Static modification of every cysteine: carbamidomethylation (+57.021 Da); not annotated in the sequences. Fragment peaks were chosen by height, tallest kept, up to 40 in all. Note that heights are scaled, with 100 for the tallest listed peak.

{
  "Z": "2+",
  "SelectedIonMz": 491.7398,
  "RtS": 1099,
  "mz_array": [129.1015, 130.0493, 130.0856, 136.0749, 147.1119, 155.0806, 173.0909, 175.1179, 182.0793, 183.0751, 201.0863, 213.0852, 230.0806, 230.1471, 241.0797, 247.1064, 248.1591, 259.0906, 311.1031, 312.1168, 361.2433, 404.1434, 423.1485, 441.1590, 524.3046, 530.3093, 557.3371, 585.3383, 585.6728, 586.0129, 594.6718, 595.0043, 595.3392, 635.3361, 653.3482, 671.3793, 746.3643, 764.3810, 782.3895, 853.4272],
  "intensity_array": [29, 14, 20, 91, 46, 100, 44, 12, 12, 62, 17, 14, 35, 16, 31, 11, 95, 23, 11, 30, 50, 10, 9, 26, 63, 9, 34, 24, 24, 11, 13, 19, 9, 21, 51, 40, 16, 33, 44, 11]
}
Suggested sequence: EAEEYLTK
Confidence in the match: confident, 99%
Modified residues: none; Chemical formula: C43H67N9O17; Monoisotopic mass: 981.4655 Da; Explained intensity: 65%; Backbone bonds with an ion: 7 of 7; Protein: Tudor domain-containing protein (CELE_F32E10.5, Q19971); Organism: Caenorhabditis elegans; Observed mass: 981.465 Da
Labelled peaks:
129.1015: y1-H2O
130.0856: y1-NH3
136.0749: Imm-Y
147.1119: y1
173.0909: a2
183.0751: b2-H2O
201.0863: b2
230.1471: y2-H2O
241.0797: int. EE-H2O
248.1591: y2
259.0906: int. EE
312.1168: b3-H2O
361.2433: y3
441.1590: b4-H2O
524.3046: y4
635.3361: y5-H2O
653.3482: y5
764.3810: y6-H2O
782.3895: y6
853.4272: y7

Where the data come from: Origin (species): Caenorhabditis elegans. Sample details: material: embryos; treatment: heat stress (26 °C); extract: GFP-Trap immunoprecipitation. Protein digestion was performed with trypsin. How were the spectra acquired? On Orbitrap Exploris 480, using HCD.